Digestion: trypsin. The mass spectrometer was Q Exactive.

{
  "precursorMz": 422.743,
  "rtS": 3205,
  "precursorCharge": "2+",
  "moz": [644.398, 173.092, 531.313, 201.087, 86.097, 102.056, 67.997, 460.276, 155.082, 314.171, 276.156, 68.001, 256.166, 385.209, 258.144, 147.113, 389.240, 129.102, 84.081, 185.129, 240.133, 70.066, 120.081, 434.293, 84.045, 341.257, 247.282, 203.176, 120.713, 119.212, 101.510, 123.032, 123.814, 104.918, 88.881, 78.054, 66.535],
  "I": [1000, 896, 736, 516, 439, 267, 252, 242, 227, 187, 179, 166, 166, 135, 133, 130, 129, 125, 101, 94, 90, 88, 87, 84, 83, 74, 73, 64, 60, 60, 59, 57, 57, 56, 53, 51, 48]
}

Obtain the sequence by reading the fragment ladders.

Precursor m/z = 422.743, charge = 2+, neutral mass = 843.471 Da.

y series, C-terminal residue first, counted from water plus a proton (19.018):
y1 147.113: +128.095 = K
y2 276.156: +129.043 = E
y3 389.240: +113.084 = L/I
y4 460.276: +71.036 = A
y5 531.313: +71.037 = A
y6 644.398: +113.085 = L/I
From the end of the y ladder to the whole peptide (MH+): 200.08 = possibly A + E (order not shown)

b ladder, starting at 1.007 for a proton, read from the N-terminus:
b2 201.087: +200.080 = possibly A + E (order not shown)
b3 314.171: +113.084 = L/I
b4 385.209: +71.038 = A

Partial sequence: {200.080}LAALEK. L = Leu or Ile.

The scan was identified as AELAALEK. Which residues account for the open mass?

AE weighs 200.080, for the gap of 200.080.
Peptide mass: 843.470 Da (calculated).

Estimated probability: 0.99
Peak identities:
147.113,y1
276.156,y2
389.240,y3
460.276,y4
531.313,y5
644.398,y6
201.087,b2
314.171,b3
385.209,b4
129.102,y1-H2O
258.144,y2-H2O
173.092,a2
185.129,int LA
256.166,int LAA
84.045,immonium E-H2O
84.081,immonium K-NH3
86.097,immonium L/I
102.056,immonium E